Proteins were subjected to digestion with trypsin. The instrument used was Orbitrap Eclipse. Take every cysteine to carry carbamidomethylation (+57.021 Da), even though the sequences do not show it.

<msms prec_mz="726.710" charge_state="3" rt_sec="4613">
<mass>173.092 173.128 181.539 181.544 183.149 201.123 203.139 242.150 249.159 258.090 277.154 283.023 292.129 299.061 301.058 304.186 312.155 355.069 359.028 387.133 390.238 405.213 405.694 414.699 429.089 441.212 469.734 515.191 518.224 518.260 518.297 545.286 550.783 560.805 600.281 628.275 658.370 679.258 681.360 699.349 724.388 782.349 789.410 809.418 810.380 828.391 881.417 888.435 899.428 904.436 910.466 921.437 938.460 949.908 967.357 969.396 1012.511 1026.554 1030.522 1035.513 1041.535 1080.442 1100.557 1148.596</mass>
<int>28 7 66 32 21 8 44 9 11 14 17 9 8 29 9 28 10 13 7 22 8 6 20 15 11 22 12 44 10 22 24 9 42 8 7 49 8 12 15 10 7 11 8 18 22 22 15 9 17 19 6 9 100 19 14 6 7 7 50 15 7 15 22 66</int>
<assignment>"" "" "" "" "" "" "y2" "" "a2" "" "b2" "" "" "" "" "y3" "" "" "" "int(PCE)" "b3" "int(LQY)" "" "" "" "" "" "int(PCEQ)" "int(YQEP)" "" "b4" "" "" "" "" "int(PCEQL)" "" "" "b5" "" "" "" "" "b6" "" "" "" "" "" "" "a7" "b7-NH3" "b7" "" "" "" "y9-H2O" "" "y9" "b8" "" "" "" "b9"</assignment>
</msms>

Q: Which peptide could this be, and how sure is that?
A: YLLQYQEPIPCEQLVTAL (0.99)

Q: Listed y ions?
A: y2, y3 and y9.

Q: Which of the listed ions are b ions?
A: b2, b3, b4, b5, b6, b7, b8 and b9.